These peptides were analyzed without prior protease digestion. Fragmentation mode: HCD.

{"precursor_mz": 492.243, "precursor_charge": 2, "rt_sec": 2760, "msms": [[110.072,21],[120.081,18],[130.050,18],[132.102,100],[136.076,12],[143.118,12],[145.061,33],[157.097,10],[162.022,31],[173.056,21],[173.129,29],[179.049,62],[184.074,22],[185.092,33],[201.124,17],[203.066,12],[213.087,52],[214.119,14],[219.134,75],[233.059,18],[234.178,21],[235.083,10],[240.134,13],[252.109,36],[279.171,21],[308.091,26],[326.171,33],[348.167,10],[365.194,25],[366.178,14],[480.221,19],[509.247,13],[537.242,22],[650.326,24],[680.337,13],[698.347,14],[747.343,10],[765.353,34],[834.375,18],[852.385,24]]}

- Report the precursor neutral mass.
  Result 982.471 Da; calc: (m/z − 1.00728) × 2.

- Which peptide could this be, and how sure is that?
  DGLNHLDSL
Confidence: very strong, 99%

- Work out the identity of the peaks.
  imm H	110.072
y1	132.102
a2	145.061
b2	173.056
y2-H2O	201.124
internal DS	203.066
y2	219.134
internal NH	252.109
internal LNH	365.194
internal HLD	366.178
internal NHLD	480.221
a5	509.247
b5	537.242
b6	650.326
y6-H2O	680.337
y6	698.347
b7-H2O	747.343
b7	765.353
b8-H2O	834.375
b8	852.385

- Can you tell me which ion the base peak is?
  m/z 132.102, ion y1, the last residue (L), charge 1+.

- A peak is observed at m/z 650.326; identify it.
  m/z 650.326 represents b6, namely the first 6 residues (DGLNHL), charge 1+.

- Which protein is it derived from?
  Hemoglobin subunit beta-1 (Hbb-b1, P02088), residues 74 to 82; it is shared, with other genes numbering 2.

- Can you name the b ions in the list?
  b2, b5, b6, b7 and b8.